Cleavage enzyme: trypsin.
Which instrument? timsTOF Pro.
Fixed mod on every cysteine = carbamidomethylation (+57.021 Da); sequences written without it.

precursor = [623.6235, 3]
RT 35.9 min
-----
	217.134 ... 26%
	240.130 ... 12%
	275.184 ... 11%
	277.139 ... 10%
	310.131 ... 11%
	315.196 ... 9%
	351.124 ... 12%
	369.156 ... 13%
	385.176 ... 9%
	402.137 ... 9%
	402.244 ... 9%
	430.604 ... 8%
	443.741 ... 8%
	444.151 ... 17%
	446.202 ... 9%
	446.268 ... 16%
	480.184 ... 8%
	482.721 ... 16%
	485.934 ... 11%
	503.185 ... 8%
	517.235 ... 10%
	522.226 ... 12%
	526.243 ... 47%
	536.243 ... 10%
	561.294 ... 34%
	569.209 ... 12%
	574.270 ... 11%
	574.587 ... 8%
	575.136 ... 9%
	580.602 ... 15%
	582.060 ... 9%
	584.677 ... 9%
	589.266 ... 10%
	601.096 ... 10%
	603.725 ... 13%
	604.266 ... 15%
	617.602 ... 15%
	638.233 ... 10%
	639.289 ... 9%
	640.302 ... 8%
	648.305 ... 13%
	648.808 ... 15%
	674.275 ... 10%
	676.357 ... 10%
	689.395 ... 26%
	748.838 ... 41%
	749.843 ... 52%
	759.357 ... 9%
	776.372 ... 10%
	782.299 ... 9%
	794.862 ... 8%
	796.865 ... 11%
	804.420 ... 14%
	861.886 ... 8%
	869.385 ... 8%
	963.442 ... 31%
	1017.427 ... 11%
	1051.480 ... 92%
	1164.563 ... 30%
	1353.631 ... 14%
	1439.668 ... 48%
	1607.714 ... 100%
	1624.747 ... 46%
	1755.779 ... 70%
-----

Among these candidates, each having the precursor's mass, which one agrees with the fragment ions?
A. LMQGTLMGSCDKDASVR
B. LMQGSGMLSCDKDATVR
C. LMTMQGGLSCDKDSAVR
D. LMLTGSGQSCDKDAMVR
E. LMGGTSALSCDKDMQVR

Selected: B, LMQGSGMLSCDKDATVR.

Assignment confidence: 99%
Annotation: 446.268 y4, 561.294 y5, 689.395 y6, 804.420 y7, 482.721 y8 2+, 1051.480 y9, 526.243 y9 2+, 1164.563 y10, 648.305 y11 2+, 1439.668 y13, 748.838 y14 2+, 1624.747 y15, 1755.779 y16, 517.235 b5, 574.270 b6, 1607.714 y15-NH3, 869.385 y16-H2O 2+, 217.134 a2, 648.808 y11 2+ M+1